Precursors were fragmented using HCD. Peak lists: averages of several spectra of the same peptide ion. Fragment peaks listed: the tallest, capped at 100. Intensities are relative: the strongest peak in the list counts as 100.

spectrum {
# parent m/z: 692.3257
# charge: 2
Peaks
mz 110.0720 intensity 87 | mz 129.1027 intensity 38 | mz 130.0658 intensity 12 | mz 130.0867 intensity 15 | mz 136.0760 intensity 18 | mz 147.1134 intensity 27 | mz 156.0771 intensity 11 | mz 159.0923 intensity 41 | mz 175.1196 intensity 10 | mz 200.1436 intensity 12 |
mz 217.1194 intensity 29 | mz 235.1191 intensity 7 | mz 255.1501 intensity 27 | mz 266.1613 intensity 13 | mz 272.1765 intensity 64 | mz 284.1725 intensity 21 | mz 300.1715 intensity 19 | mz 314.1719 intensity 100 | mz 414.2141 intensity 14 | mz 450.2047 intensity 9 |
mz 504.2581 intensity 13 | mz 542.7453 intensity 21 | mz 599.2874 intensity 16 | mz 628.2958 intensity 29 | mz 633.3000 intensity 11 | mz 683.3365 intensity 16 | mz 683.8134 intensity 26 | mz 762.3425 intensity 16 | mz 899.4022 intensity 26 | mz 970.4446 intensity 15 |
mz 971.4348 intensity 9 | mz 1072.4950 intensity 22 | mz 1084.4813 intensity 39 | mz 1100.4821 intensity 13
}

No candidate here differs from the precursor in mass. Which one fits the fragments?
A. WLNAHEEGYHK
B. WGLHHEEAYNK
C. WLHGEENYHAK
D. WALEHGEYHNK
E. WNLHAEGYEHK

Best fit: A
How many b and y ions does each candidate match? 14 for A, 2 for B, 5 for C, 2 for D and 9 for E.

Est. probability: 0.99
Explained peaks: y1+ (147.1134); y2+ (284.1725); y4+ (504.2581); y5+ (633.3000); y6+ (762.3425); y7+ (899.4022); y7++ (450.2047); y8+ (970.4446); y9+ (1084.4813); y9++ (542.7453); y10++ (599.2874); b2+ (300.1715); b3+ (414.2141); b9+ (1100.4821); y1-H2O+ (129.1027); y1-NH3+ (130.0867); y2-H2O+ (266.1613); a2+ (272.1765); a9+ (1072.4950); precursor-NH3++ (683.8134); imm H (110.0720); imm Y (136.0760); imm W (159.0923); y8+ 13C (971.4348)